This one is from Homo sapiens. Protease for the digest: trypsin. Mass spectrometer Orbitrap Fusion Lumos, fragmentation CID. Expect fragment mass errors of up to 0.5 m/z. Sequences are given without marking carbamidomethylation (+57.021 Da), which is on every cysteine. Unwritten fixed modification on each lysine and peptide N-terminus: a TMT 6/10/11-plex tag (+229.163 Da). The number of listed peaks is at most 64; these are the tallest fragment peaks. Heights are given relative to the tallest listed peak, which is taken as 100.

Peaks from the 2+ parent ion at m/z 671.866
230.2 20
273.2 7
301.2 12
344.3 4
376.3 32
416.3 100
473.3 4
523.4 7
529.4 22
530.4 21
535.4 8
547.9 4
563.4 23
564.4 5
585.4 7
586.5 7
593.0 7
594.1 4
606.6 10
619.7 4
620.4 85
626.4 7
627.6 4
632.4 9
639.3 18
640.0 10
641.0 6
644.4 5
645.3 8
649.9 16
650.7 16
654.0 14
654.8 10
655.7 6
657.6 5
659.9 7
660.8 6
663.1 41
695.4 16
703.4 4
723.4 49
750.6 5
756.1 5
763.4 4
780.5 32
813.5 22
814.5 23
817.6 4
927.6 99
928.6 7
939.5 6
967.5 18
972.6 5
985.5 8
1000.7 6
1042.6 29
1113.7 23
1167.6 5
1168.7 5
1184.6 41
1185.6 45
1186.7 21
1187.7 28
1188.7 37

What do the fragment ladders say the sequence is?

Precursor m/z = 671.866, charge = 2+, neutral mass = 1341.717 Da.

The y series goes from the C-terminus, and its starting value is water plus a proton (19.018):
y1 376.3: +357.3 = K(+229.16)
y2 523.4: +147.1 = F
y3 620.4: +97.0 = P
y4 780.5: +160.1 = C(+57.02)
y5 927.6: +147.1 = F
y6 1042.6: +115.0 = D
From the final y ion to the full peptide (MH+): 300.1 = A with the terminal +229.16

In the b series, reading runs from the N-terminus and begins at a proton (1.007):
b1 301.2: +300.2 = A with the terminal +229.16
b2 416.3: +115.1 = D
b3 563.4: +147.1 = F
b4 723.4: +160.0 = C(+57.02)
b6 967.5: +244.1 = a gap consistent with D + E, or F + P, or L/I + M, or M(+15.99) + P
End of the b ladder to MH+ - H2O: 357.2 = K(+229.16)

Match = ADFCPFK, mass (calc.) = 1341.716 Da.

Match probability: 0.99
Interpreted peaks: 273.2 = a1 | 301.2 = b1 | 376.3 = y1 | 416.3 = b2 | 523.4 = y2 | 535.4 = a3 | 563.4 = b3 | 564.4 = b3 M+1 | 620.4 = y3 | 663.1 = precursor-18^2 | 695.4 = a4 | 723.4 = b4 | 763.4 = y4-17 | 780.5 = y4 | 927.6 = y5 | 928.6 = y5 M+1 | 939.5 = a6 | 967.5 = b6 | 1042.6 = y6